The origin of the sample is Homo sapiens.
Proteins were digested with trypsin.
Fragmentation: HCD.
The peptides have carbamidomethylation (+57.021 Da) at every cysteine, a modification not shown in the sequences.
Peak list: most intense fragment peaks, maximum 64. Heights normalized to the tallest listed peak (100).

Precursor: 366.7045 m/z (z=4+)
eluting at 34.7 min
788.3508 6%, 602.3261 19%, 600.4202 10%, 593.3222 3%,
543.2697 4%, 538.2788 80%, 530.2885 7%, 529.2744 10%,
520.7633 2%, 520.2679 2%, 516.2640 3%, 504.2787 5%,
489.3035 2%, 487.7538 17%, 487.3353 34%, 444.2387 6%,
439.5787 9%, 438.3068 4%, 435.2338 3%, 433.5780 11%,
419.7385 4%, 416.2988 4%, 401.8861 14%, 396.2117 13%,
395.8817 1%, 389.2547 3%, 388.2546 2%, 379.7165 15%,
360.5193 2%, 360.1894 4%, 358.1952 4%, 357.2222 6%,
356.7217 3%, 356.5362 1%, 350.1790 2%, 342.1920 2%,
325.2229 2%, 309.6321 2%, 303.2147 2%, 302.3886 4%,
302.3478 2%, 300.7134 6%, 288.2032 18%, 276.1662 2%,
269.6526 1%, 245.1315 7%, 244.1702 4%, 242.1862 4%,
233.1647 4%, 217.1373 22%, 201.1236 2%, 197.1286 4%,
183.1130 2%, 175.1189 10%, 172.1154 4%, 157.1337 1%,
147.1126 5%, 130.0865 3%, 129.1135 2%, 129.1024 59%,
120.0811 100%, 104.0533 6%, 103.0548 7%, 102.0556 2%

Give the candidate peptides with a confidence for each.
* FLKTSENRAELR (confidence 99%)

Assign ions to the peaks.
imm E 102.06, imm F 120.08, imm R 129.11, y1 175.12, a2 233.16, internal LK 242.19, y2 288.20, y6^2 379.72, b3 389.25, y10^3 401.89, y7-18^2 435.23, y11^3 439.58, y7^2 444.24, y8^2 487.75, y9-18^2 529.27, y9^2 538.28, y10-18^2 593.32, y10^2 602.33

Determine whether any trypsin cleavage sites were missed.
2, C-terminal to K3 and R8.